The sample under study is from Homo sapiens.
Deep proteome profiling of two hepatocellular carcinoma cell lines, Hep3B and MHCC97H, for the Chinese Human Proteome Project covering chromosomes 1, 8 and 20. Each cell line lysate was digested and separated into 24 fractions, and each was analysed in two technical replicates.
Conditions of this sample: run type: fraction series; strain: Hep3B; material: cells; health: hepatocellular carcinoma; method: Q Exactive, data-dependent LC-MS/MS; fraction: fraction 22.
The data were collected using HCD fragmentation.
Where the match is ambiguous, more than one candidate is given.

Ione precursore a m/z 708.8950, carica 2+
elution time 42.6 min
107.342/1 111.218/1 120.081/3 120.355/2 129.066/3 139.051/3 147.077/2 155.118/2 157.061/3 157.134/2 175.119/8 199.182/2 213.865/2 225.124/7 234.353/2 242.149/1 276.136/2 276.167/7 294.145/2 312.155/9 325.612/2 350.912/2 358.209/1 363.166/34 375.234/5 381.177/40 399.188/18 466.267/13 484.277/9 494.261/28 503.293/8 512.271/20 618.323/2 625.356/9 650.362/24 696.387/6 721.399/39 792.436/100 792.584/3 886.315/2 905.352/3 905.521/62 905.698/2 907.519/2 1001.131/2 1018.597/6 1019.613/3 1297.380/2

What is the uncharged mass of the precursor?
(m/z − 1.00728) × 2 = 1415.775 Da.

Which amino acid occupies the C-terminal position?
R = arginine.

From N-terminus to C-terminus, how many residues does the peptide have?
A total of 13 residues.

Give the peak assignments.
Imm-F at 120.081 | y1 at 175.119 | b2 at 225.124 | FQ internal at 276.136 | y2 at 276.167 | b3-H2O at 294.145 | b3 at 312.155 | y3-NH3 at 358.209 | y3 at 375.234 | b4-H2O at 381.177 | b4 at 399.188 | a5 at 484.277 | b5-H2O at 494.261 | y4 at 503.293 | b5 at 512.271 | b6 at 625.356 | y5 at 650.362 | b7 at 696.387 | y6 at 721.399 | y7 at 792.436 | y8 at 905.521 | y9 at 1018.597

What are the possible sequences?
{"(pyro)-QLSSLIAAFQVTR": 0.99}

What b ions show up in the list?
b2, b3, b4, b5, b6 and b7.